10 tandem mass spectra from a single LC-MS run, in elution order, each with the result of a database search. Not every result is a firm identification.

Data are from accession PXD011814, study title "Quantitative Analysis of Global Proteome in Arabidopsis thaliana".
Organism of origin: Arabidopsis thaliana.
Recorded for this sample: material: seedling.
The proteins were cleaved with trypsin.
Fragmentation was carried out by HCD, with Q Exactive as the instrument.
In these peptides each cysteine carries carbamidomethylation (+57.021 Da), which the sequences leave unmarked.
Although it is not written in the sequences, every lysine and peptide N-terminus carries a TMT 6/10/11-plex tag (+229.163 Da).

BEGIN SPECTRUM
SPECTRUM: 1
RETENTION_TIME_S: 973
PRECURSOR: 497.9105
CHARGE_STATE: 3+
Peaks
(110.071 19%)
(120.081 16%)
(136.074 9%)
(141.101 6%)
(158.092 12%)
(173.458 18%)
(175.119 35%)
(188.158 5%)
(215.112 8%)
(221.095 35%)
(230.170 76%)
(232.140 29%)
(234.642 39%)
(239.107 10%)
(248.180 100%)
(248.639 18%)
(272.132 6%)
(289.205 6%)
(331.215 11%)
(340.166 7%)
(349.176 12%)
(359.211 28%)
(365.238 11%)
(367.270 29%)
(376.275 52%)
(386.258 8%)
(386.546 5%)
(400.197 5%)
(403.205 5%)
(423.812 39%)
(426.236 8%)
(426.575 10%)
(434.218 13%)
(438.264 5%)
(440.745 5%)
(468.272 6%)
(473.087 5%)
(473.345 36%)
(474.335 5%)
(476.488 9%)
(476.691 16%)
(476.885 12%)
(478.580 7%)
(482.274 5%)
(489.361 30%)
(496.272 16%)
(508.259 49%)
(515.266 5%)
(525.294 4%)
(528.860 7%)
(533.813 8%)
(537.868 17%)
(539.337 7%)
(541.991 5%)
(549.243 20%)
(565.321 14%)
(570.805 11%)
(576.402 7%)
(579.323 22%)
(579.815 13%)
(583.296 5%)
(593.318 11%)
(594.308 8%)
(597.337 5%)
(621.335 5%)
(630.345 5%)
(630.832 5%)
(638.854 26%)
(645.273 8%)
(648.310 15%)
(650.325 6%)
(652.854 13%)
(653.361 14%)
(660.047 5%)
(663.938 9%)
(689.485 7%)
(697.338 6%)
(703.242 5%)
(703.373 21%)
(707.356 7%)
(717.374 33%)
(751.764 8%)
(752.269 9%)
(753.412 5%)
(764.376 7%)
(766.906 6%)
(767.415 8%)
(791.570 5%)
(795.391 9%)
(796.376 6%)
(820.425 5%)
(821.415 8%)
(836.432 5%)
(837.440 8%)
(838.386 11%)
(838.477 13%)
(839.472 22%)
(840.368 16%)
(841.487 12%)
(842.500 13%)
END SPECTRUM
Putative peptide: EHSNFVN[Deamidated]CVR
Confidence: confident, 99%
Explained intensity: 23% | Measured neutral mass: 1490.710 Da
Fragment matches:
110.071  imm. H
120.081  imm. F
158.092  y(1)-NH3
175.119  y(1)
230.170  intact tag
248.639  b(2)(2+)
331.215  a(1)
340.166  b(4)-H2O(2+)
349.176  b(4)(2+)
359.211  b(1)
434.218  y(3)
468.272  a(2)
496.272  b(2)
549.243  y(4)
583.296  b(3)
648.310  y(5)
697.338  b(4)
795.391  y(6)

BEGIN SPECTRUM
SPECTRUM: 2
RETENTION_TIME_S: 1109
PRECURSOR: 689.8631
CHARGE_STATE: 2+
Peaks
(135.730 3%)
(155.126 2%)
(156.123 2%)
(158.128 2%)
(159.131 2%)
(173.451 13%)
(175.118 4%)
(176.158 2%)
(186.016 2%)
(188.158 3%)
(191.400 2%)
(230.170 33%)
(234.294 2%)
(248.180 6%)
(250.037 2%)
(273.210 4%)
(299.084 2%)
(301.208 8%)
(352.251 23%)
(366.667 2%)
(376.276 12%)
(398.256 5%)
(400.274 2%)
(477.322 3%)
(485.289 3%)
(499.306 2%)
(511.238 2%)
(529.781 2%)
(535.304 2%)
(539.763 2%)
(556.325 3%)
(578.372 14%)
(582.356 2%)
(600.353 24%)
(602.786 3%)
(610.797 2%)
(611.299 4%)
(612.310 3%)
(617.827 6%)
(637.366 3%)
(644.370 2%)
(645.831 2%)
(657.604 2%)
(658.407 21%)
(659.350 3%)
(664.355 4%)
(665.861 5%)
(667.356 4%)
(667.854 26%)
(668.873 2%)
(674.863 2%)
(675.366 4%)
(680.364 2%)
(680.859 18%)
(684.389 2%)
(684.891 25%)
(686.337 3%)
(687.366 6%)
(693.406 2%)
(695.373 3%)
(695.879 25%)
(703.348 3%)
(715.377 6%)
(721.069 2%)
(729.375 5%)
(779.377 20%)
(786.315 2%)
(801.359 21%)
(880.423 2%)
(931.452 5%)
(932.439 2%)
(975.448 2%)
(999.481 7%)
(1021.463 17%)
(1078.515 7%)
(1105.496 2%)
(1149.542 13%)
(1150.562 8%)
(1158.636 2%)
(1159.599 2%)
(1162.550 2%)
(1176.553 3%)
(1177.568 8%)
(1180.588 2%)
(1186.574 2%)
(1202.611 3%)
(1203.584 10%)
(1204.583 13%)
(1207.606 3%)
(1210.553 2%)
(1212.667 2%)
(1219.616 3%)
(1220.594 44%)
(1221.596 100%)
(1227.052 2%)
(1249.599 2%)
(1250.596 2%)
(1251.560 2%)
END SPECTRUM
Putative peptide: AFSEDTTK with a sodium ion in place of a proton (+21.982 Da) (unlocalised)
Confidence: tentative, 40%
Lower-ranked matches: something unlisted (tentative, 60%)
Measured neutral mass: 1377.712 Da
Fragment matches:
230.170  intact tag
273.210  a(1)
301.208  b(1)
376.276  y(1)
477.322  y(2)
535.304  b(3)
539.763  y(7)(2+)
578.372  y(3)
664.355  b(4)
680.859  precursor-H2O(2+)
715.377  y(4)
801.359  b(5)
931.452  y(6)
1078.515  y(7)

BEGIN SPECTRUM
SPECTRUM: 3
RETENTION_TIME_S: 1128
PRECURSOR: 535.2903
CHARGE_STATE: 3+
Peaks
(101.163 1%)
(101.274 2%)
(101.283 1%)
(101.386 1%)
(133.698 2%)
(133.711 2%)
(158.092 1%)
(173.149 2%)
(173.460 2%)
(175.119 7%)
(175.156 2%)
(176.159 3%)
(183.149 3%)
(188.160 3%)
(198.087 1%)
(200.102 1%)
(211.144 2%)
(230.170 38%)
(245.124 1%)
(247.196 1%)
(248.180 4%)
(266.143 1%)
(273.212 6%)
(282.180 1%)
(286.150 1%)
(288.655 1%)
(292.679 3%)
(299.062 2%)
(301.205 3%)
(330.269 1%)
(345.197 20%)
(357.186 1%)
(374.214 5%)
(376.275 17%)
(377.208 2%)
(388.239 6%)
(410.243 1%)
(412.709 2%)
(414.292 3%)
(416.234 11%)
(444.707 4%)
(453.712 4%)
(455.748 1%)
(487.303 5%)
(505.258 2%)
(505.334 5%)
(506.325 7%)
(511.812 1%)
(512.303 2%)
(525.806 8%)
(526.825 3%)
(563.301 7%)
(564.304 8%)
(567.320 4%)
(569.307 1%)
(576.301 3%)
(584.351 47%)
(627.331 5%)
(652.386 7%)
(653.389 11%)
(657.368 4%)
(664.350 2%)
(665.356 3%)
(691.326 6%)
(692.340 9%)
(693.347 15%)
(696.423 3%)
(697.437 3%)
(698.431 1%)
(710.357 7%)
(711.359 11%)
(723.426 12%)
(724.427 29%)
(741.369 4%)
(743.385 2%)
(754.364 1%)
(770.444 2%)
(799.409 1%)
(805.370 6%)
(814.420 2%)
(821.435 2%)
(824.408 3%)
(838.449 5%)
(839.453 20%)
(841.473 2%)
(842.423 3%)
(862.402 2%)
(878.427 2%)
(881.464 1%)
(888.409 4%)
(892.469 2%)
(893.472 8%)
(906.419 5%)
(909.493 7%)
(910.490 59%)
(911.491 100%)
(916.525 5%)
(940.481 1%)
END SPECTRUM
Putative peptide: M[Oxidation]QADNTLPLAQR isolated at M+1
Confidence: confident, 99%
Explained intensity: 24% | Measured neutral mass: 1602.849 Da (M+1 peak)
Fragment matches:
158.092  y(1)-NH3
175.119  y(1)
230.170  intact tag
286.150  y(2)-NH3
292.679  y(5)(2+)
357.186  y(3)-NH3
374.214  y(3)
377.208  b(1)
487.303  y(4)
505.258  b(2)
512.303  b(3)-CH4SO
567.320  y(5)-NH3
576.301  b(3)
584.351  y(5)
627.331  b(4)-CH4SO
691.326  b(4)
697.437  y(6)
741.369  b(5)-CH4SO
805.370  b(5)
842.423  b(6)-CH4SO
878.427  a(6)
888.409  b(6)-H2O
906.419  b(6)

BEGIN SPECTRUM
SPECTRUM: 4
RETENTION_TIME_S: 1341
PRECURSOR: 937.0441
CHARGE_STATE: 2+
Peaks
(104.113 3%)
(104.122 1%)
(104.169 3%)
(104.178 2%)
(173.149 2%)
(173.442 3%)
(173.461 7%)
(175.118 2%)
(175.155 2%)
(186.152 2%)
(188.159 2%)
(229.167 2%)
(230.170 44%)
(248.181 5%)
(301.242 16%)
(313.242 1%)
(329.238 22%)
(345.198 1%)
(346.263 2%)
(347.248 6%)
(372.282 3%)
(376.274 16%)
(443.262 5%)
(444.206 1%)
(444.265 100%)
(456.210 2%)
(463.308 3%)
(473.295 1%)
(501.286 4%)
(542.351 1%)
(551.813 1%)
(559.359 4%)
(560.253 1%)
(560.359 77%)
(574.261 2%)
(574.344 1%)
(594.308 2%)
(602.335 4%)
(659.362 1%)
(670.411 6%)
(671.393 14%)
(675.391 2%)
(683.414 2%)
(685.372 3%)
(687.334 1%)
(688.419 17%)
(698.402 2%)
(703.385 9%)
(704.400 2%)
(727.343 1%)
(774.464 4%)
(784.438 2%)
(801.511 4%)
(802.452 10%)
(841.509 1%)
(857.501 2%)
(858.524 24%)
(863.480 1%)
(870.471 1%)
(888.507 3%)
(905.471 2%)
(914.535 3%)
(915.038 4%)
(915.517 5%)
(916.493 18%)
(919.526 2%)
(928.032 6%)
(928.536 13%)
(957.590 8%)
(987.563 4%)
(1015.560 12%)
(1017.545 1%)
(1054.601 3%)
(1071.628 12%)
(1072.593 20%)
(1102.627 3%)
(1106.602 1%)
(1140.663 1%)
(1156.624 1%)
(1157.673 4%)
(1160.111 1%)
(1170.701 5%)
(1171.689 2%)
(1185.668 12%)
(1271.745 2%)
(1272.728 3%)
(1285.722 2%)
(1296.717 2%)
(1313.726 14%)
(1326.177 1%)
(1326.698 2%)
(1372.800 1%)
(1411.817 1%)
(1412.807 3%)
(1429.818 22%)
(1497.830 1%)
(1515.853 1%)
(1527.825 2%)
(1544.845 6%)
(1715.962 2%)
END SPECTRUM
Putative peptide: VN[Deamidated]GTTVNVGIQPSK
Confidence: confident, 99%
Explained intensity: 81% | Measured neutral mass: 1872.074 Da
Fragment matches:
230.170  intact tag
301.242  a(1)
329.238  b(1)
376.274  y(1)
444.265  b(2)
463.308  y(2)
473.295  a(3)
501.286  b(3)
542.351  y(3)-H2O
560.359  y(3)
574.344  a(4)
602.335  b(4)
670.411  y(4)-H2O
671.393  y(4)-NH3
675.391  a(5)
685.372  b(5)-H2O
688.419  y(4)
703.385  b(5)
784.438  b(6)-H2O
801.511  y(5)
802.452  b(6)
858.524  y(6)
916.493  b(7)
928.032  precursor-H2O(2+)
928.536  precursor-NH3(2+)
957.590  y(7)
987.563  a(8)
1015.560  b(8)
1054.601  y(8)-NH3
1071.628  y(8)
1072.593  b(9)
1157.673  a(10)
1170.701  y(9)
1185.668  b(10)
1271.745  y(10)
1285.722  a(11)
1313.726  b(11)
1372.800  y(11)
1411.817  y(12)-H2O
1412.807  y(12)-NH3
1429.818  y(12)
1527.825  y(13)-NH3
1544.845  y(13)

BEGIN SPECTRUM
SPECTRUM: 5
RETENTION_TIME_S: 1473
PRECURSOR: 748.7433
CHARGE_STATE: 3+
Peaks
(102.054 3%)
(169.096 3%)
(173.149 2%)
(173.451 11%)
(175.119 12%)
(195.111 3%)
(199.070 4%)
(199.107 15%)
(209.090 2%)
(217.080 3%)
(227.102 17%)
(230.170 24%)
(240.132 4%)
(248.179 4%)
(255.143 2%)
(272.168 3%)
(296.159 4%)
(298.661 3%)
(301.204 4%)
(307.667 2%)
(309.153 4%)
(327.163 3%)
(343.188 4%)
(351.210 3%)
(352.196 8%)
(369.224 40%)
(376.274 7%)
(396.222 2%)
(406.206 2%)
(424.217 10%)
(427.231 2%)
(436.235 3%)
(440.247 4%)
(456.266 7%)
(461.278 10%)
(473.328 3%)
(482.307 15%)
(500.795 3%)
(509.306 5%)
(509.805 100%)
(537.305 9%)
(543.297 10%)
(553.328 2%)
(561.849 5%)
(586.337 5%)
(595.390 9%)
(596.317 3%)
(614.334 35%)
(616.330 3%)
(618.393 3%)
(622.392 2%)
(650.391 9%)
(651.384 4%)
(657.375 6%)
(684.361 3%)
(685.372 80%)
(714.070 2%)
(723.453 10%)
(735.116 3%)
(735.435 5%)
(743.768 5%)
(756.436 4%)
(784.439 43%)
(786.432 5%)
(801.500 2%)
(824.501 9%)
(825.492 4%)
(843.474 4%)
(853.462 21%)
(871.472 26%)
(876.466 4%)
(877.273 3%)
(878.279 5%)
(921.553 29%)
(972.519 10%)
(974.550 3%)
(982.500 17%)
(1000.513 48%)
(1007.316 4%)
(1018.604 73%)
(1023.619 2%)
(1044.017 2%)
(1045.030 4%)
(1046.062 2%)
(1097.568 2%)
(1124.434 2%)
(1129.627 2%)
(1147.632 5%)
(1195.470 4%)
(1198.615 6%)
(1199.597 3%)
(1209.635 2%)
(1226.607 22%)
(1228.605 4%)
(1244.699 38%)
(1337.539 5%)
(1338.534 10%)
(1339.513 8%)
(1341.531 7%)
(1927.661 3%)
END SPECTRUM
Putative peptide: PESAAVSEPEPPTQILPPR
Confidence: confident, 99%
Explained intensity: 80% | Measured neutral mass: 2243.208 Da
Fragment matches:
102.054  imm. E
175.119  y(1)
195.111  internal-PP
199.070  internal-ES-H2O
199.107  internal-PT
209.090  internal-EP-H2O
217.080  internal-ES
227.102  internal-EP
230.170  intact tag
255.143  y(2)-NH3
272.168  y(2)
296.159  internal-PPT
309.153  internal-PTQ-H2O
327.163  internal-PTQ
352.196  y(3)-NH3
369.224  y(3)
424.217  internal-PPTQ
440.247  internal-PTQI
456.266  b(2)
461.278  y(8)(2+)
482.307  y(4)
500.795  y(9)-H2O(2+)
509.805  y(9)(2+)
537.305  internal-PPTQI
543.297  b(3)
586.337  a(4)
595.390  y(5)
614.334  b(4)
650.391  internal-PPTQIL
657.375  a(5)
685.372  b(5)
723.453  y(6)
784.439  b(6)
824.501  y(7)
843.474  a(7)
853.462  b(7)-H2O
871.472  b(7)
921.553  y(8)
972.519  a(8)
982.500  b(8)-H2O
1000.513  b(8)
1018.604  y(9)
1097.568  b(9)
1129.627  y(10)-H2O
1198.615  a(10)
1226.607  b(10)
1244.699  y(11)

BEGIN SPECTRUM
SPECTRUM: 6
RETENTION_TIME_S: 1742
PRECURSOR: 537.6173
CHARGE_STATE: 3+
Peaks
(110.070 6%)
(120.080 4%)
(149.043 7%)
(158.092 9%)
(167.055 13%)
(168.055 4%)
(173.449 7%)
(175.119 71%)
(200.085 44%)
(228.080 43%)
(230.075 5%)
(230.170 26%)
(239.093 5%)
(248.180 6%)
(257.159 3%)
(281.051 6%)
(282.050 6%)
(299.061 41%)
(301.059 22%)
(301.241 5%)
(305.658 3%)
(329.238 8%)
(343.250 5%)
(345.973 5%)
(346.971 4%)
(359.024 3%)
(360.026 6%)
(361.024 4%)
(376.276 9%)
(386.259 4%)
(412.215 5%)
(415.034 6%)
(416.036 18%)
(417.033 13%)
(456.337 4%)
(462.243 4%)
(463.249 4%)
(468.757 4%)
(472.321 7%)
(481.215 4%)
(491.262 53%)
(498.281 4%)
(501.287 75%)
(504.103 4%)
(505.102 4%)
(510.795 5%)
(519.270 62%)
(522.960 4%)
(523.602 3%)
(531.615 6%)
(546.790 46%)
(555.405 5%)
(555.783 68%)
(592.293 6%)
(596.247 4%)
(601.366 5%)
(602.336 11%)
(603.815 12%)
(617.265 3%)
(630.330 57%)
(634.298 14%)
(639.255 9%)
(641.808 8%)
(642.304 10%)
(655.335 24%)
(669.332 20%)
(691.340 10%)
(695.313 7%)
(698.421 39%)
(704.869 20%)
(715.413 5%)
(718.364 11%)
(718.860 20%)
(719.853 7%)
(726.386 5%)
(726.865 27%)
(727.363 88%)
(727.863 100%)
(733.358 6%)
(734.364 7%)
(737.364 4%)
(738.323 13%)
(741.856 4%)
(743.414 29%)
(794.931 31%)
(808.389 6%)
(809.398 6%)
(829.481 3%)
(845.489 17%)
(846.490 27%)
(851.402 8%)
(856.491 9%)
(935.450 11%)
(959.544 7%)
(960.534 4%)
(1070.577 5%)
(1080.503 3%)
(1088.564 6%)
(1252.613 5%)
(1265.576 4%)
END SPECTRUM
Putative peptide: VGDELLVDGGMVR + a sodium ion in place of a proton (+21.982 Da) (site open)
Confidence: fairly confident, 90%
Measured neutral mass: 1609.830 Da
Fragment matches:
158.092  y(1)-NH3
175.119  y(1)
230.170  intact tag
257.159  y(2)-NH3
301.241  a(1)
329.238  b(1)
386.259  b(2)
463.249  internal-LLVD[Cation:Na]
491.262  y(9)(2+)
501.287  b(3)
519.270  y(5)
531.615  precursor-H2O(3+)
555.783  y(10)(2+)
602.336  a(4)
630.330  b(4)
639.255  y(6)-NH3
641.808  y(12)(2+)
738.323  y(7)-NH3
743.414  b(5)
851.402  y(8)-NH3
856.491  b(6)
1265.576  y(12)-NH3

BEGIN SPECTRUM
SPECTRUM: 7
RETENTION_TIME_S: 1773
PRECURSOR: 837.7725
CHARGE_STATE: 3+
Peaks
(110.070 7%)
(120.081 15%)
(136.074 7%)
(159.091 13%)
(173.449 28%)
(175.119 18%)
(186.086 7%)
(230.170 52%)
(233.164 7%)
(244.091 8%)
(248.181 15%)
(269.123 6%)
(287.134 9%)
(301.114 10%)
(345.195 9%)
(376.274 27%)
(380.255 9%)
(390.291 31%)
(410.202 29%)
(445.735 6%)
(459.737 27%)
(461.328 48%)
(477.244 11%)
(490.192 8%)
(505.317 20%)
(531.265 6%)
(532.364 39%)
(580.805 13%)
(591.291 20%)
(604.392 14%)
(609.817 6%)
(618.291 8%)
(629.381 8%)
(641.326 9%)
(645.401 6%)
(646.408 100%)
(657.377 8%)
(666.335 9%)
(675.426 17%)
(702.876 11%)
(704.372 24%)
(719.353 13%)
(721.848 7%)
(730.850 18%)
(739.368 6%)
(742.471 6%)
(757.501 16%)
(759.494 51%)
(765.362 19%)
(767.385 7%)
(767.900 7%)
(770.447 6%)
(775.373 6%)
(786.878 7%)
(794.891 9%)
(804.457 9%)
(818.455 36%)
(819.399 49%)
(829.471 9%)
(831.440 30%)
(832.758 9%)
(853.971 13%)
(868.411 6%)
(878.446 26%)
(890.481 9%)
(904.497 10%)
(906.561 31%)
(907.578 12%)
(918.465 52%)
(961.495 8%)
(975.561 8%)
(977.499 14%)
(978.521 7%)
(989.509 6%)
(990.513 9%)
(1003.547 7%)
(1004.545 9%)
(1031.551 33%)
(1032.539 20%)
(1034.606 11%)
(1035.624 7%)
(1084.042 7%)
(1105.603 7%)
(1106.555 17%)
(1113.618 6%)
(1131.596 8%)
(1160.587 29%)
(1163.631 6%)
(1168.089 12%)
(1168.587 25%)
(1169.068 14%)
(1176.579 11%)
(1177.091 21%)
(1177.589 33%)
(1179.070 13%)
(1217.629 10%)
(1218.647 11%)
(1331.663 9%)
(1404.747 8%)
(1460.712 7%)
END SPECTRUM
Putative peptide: DGESFIVEWNESEGAVKR isolated at M+1
Confidence: confident, 99%
Explained intensity: 23% | Measured neutral mass: 2510.296 Da (M+1 peak)
Fragment matches:
120.081  imm. F
159.091  imm. W
175.119  y(1)
230.170  intact tag
345.195  b(1)
380.255  y(5)(2+)
531.265  b(3)
618.291  b(4)
702.876  y(10)(2+)
742.471  y(5)-NH3
759.494  y(5)
765.362  b(5)
767.385  y(11)(2+)
831.440  precursor-H2O(3+)
878.446  b(6)
975.561  y(7)
977.499  b(7)
990.513  y(15)(2+)
1106.555  b(8)
1168.587  b(17)(2+)
1218.647  y(9)
1404.747  y(10)

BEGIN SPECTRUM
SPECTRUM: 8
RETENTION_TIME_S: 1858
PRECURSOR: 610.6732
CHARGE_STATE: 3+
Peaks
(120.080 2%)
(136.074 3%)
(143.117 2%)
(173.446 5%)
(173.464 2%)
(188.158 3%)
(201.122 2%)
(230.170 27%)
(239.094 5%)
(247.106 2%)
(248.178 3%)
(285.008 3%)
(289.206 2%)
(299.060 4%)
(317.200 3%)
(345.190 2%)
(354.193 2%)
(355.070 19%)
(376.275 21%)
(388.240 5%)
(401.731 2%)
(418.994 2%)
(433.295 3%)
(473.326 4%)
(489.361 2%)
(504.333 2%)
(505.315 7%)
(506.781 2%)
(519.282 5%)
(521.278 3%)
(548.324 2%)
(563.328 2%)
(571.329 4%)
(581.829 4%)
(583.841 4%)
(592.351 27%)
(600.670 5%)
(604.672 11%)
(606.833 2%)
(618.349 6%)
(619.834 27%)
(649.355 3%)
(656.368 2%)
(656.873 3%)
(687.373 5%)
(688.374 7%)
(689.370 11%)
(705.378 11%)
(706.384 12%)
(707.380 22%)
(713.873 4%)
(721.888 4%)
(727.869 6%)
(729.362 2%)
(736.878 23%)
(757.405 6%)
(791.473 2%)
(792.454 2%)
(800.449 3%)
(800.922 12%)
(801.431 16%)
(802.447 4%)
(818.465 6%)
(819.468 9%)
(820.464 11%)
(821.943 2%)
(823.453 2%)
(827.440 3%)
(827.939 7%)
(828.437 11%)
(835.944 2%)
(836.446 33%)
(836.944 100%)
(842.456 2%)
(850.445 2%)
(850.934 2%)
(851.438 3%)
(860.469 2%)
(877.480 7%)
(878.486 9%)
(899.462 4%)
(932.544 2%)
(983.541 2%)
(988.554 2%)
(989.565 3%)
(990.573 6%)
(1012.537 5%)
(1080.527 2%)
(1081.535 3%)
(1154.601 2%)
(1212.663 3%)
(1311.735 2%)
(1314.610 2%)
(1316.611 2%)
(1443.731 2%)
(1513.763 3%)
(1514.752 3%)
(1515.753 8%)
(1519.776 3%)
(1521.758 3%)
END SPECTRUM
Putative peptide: SAMVSIIGLDSEK + a sodium ion in place of a proton (+21.982 Da) (site open)
Confidence: fairly confident, 90%
Measured neutral mass: 1828.998 Da
Fragment matches:
230.170  intact tag
289.206  a(1)
317.200  b(1)
376.275  y(1)
388.240  b(2)
505.315  y(2)
506.781  y(7)(2+)
519.282  b(3)
563.328  y(8)(2+)
592.351  y(3)
604.672  precursor-H2O(3+)
606.833  y(9)(2+)
618.349  b(4)
656.368  y(10)(2+)
687.373  b(5)-H2O
705.378  b(5)
721.888  y(11)(2+)
729.362  y(4)
757.405  y(12)(2+)
800.449  b(6)-H2O
818.465  b(6)
842.456  y(5)
899.462  y(6)
988.554  b(8)
1012.537  y(7)
1212.663  y(9)
1311.735  y(10)

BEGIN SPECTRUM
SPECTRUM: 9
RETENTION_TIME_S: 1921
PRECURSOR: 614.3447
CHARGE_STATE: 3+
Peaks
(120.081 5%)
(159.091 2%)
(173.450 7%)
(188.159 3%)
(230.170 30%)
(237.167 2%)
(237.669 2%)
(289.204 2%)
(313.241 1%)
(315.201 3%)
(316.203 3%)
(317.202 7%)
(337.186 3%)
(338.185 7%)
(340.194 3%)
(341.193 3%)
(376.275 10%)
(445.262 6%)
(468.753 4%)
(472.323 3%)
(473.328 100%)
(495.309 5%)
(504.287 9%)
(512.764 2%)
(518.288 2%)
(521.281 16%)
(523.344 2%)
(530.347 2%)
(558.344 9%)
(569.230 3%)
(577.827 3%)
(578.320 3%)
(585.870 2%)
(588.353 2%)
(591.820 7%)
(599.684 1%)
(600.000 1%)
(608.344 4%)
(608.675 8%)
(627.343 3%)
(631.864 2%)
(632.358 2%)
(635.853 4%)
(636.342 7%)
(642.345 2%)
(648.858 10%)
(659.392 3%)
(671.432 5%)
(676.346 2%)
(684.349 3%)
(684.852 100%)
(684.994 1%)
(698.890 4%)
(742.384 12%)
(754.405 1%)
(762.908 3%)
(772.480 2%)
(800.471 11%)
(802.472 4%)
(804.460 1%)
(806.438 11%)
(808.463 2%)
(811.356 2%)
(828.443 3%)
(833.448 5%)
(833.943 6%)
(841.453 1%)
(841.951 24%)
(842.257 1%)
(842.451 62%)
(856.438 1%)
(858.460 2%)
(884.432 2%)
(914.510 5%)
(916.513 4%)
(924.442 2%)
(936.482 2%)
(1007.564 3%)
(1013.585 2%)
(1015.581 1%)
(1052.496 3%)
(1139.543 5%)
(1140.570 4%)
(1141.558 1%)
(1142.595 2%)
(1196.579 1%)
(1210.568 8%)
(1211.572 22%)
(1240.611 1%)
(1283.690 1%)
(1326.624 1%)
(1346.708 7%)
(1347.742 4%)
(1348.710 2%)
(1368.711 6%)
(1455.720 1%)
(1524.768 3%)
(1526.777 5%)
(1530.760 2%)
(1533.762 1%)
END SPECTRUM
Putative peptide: no reliable match
Measured neutral mass: 1840.012 Da

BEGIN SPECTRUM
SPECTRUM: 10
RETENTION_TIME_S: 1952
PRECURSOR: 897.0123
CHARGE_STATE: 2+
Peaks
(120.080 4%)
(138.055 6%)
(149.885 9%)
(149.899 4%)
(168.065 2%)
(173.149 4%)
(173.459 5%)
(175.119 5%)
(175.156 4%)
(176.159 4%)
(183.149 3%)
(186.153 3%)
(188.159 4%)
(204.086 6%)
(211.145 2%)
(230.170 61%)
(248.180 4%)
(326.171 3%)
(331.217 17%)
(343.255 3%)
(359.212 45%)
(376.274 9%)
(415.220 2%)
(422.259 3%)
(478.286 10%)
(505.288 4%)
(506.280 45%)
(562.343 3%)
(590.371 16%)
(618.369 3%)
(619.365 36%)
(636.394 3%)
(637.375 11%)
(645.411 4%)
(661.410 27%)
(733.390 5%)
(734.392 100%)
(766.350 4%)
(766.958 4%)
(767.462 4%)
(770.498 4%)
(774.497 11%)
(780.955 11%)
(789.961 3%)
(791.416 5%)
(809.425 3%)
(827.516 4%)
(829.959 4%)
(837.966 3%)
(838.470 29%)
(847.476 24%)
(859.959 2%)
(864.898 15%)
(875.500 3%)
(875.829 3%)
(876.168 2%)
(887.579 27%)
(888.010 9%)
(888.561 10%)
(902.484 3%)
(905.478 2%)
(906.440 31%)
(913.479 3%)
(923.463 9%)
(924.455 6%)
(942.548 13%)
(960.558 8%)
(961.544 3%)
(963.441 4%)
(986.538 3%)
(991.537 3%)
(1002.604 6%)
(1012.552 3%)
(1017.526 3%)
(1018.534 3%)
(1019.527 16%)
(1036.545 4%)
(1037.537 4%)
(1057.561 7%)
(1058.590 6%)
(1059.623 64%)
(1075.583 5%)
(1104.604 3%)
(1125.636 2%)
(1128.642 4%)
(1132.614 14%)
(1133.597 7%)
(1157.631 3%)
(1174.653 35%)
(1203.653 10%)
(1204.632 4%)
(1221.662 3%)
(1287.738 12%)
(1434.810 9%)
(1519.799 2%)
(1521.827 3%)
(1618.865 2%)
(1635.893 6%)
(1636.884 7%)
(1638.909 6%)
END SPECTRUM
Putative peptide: EFLN[Deamidated]GDLIAKDV
Confidence: confident, 99%
Explained intensity: 66% | Measured neutral mass: 1792.010 Da
Fragment matches:
120.080  imm. F
230.170  intact tag
331.217  a(1)
359.212  b(1)
478.286  a(2)
506.280  b(2)
590.371  y(3)
619.365  b(3)
661.410  y(4)
734.392  b(4)
774.497  y(5)
780.955  b(10)(2+)
791.416  b(5)
829.959  b(11)-NH3(2+)
838.470  b(11)(2+)
887.579  y(6)
888.010  precursor-H2O(2+)
906.440  b(6)
991.537  a(7)
1002.604  y(7)
1019.527  b(7)
1059.623  y(8)
1132.614  b(8)
1157.631  y(9)-NH3
1174.653  y(9)
1203.653  b(9)
1287.738  y(10)
1434.810  y(11)